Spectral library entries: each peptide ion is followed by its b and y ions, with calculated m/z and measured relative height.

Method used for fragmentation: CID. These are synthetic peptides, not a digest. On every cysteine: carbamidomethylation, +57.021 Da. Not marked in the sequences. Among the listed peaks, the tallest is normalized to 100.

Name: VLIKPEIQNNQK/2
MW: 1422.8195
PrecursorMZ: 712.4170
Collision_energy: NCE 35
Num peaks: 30
213.160 4 b2
275.171 1 y2
326.244 4 b3
389.214 1 y3
397.263 1 b7++
437.225 1 y7++
454.339 2 b4
461.292 1 b8++
485.751 5 y8++
503.257 2 y4
518.313 1 b9++
549.799 16 y9++
551.392 2 b5
575.335 1 b10++
606.341 12 y10++
631.316 3 y5
639.364 2 b11++
662.883 3 y11++
680.434 4 b6
744.400 4 y6
793.518 4 b7
873.442 2 y7
921.577 5 b8
970.495 100 y8
1035.620 2 b9
1098.590 7 y9
1149.663 2 b10
1211.674 3 y10
1277.721 3 b11
1324.758 1 y11

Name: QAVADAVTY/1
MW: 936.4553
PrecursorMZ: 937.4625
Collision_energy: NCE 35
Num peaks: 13
283.129 2 y2
299.171 6 b3
370.208 12 b4
382.197 3 y3
453.234 2 y4
485.235 17 b5
556.273 37 b6
568.261 5 y5
639.298 19 y6
655.341 100 b7
738.367 46 y7
756.389 81 b8
809.404 1 y8

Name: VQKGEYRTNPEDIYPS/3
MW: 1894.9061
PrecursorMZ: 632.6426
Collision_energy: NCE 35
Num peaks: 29
203.103 61 y2
228.134 1 b2
356.229 1 b3
366.166 13 y3
431.233 1 b7++
479.250 1 y4
481.756 1 b8++
538.778 3 b9++
542.293 1 b5
587.304 1 b10++
594.277 1 y5
596.286 1 y10++
651.826 2 b11++
677.817 1 y11++
705.357 1 b6
709.339 11 b12++
723.320 1 y6
765.881 100 b13++
770.849 1 y13++
820.372 1 y7
834.897 3 y14++
861.458 1 b7
895.939 1 b15++
898.926 1 y15++
934.415 1 y8
962.505 1 b8
1035.463 1 y9
1076.548 1 b9
1173.601 1 b10

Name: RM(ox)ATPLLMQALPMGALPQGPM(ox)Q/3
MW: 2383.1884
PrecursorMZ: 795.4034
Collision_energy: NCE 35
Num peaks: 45
238.618 1 b4++
287.144 1 b5++
294.112 3 y2
304.144 1 b2
375.181 2 b3
391.165 4 y3
400.228 5 b7++
448.186 7 y4
465.749 9 b8++
476.229 2 b4
529.778 10 b9++
565.296 49 b10++
573.281 2 b5
576.245 2 y5
621.839 60 b11++
670.365 7 b12++
673.297 72 y6
686.365 11 b6
735.885 15 b13++
764.396 15 b14++
786.381 52 y7
799.449 9 b7
799.914 9 b15++
856.456 100 b16++
857.419 27 y8
904.983 6 b17++
914.440 12 y9
930.490 13 b8
969.012 12 b18++
997.523 15 b19++
1045.480 8 y10
1046.049 8 b20++
1058.549 22 b9
1119.567 37 b21++
1129.586 3 b10
1142.533 76 y11
1242.670 7 b11
1255.617 9 y12
1326.654 4 y13
1339.723 1 b12
1454.713 3 y14
1470.763 1 b13
1585.754 1 y15
1598.822 1 b15
1711.906 1 b16